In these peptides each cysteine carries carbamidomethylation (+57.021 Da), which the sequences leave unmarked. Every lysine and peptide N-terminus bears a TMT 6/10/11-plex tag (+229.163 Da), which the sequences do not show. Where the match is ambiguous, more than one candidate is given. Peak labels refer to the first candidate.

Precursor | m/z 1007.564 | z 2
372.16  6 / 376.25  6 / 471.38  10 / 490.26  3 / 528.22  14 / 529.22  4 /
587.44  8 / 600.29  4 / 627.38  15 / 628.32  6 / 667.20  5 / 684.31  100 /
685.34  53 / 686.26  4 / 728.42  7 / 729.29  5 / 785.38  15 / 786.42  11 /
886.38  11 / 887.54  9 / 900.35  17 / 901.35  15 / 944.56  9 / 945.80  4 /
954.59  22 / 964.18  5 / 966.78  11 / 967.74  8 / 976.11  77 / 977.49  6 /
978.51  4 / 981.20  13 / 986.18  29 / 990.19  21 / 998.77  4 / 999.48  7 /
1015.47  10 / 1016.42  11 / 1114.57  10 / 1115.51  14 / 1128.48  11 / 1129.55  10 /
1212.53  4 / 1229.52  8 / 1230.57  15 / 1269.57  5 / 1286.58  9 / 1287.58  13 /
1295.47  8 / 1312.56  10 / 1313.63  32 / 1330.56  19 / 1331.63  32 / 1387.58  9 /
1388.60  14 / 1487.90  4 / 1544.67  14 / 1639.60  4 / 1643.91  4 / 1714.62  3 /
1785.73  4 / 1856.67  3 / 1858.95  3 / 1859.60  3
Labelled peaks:
376.25,y1+
490.26,y2+
587.44,y3+
684.31,y4+
886.38,y6+
999.48,y7+
1114.57,y8+
1286.58,y10+
1387.58,y11+
372.16,b2+
471.38,b3+
528.22,b4+
627.38,b5+
728.42,b6+
900.35,b8+
1015.47,b9+
1128.48,b10+
1330.56,b12+
667.20,y4-NH3+
1269.57,y10-NH3+
1312.56,b12-H2O+
1313.63,b12-NH3+
785.38,y5+ or b7+
529.22,b4+ M+1
628.32,b5+ M+1
685.34,y4+ M+1
1129.55,b10+ M+1
Peptide call: AAVGVTGN[Deamidated]DITTPPNK [0.70]
Observed mass: 2013.113 Da

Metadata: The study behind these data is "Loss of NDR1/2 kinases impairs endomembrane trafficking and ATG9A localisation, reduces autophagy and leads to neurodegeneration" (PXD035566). organism=Mus musculus. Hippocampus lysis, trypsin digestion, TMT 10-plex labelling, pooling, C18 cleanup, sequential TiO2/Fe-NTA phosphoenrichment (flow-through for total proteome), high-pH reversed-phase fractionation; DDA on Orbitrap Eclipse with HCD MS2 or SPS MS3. The sample: strain: C57BL/6J background; material: hippocampus; time: postnatal day 20; extract: total proteome (phospho-enrichment flow-through), high-pH reversed-phase fraction; tmt mix: 5 control and 5 Ndr1/2 double knockout hippocampi; fraction: high-pH fraction 4. For digestion, trypsin was used. How were the spectra acquired? On Orbitrap Eclipse, using CID. Fragment tolerance: 0.5 m/z.